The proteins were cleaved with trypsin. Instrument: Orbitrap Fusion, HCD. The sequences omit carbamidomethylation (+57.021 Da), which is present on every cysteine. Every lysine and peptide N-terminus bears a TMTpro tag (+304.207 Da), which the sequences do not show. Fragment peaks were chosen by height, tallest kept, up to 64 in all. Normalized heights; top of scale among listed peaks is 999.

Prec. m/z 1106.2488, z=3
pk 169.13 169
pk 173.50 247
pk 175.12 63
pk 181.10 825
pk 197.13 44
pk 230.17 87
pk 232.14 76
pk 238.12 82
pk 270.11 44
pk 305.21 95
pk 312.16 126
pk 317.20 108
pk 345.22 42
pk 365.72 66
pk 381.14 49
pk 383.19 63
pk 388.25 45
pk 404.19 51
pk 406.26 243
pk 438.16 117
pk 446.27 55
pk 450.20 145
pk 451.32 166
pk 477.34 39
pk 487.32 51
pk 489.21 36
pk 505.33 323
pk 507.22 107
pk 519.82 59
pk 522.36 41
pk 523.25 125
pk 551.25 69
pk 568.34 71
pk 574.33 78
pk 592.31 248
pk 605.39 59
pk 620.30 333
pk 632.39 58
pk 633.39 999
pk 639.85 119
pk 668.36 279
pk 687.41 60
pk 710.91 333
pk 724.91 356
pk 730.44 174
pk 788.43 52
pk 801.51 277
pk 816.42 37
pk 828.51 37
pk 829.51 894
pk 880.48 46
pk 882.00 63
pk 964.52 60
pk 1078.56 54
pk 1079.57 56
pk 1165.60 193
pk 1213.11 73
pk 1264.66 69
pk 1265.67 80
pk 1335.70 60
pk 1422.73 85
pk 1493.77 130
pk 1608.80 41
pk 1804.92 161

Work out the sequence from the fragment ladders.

The precursor at m/z 1106.2488 with charge 3+ has a neutral mass of 3315.725 Da.

We read the y series from the C-terminus, starting from water plus a proton (19.018):
y1 175.12: +156.10 = R
y2 232.14: +57.02 = G
y3 345.22: +113.08 = L/I
y4 446.27: +101.05 = T
y5 574.33: +128.06 = Q
y6 687.41: +113.08 = L/I
y8 964.52: +277.11 = a mass that would fit N + Y
y9 1078.56: +114.04 = N
y10 1165.60: +87.04 = S
y11 1264.66: +99.06 = V
y12 1335.70: +71.04 = A
y13 1422.73: +87.03 = S
y14 1493.77: +71.04 = A
y15 1608.80: +115.03 = D
y17 1804.92: +196.12 = a mass that would fit P + V
Taking the last y ion from MH+ leaves 1511.81 = unidentified residues

With a proton (1.007) as the starting point, the b ladder from the N-terminus reads:
b1 406.26: +405.25 = T with the terminal +304.21
b2 505.33: +99.07 = V
b3 633.39: +128.06 = Q
b4 730.44: +97.05 = P
b5 829.51: +99.07 = V

Given the precursor mass, the b ion at 829.51 and the y ion at 1804.92 break bonds that are 683.31 apart: unidentified residues

The steps fix TVQPV{683.31}{196.12}DASAVSN{277.11}LQTLGR, where a mass stands for residues that they leave open. Leu and Ile weigh the same, so both are written L.

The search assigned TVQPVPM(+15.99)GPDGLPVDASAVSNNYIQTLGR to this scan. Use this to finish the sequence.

683.31 Da is PM(+15.99)GPDGL, whose residues add up to 683.295.
196.12 Da is PV, whose residues add up to 196.121.
277.11 Da is NY, whose residues add up to 277.106.
Peptide mass: 3315.709 Da (calculated).

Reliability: 0.90
Explained peaks: internal-PV-CO (169.13), y1 (175.12), internal-PV (197.13), y2 (232.14), internal-GPD (270.11), cleaved tag (305.21), internal-PVD (312.16), y3 (345.22), internal-PDGL (383.19), b1 (406.26), y4 (446.27), a2 (477.34), b2-H2O (487.32), b2 (505.33), y5 (574.33), a3 (605.39), b3 (633.39), y6 (687.41), b4 (730.44), a5 (801.51), b5 (829.51), y8 (964.52), y9 (1078.56), y9 iso1 (1079.57), y10 (1165.60), y11 (1264.66), y11 iso1 (1265.67), y12 (1335.70), y13 (1422.73), y14 (1493.77), y15 (1608.80), y17 (1804.92)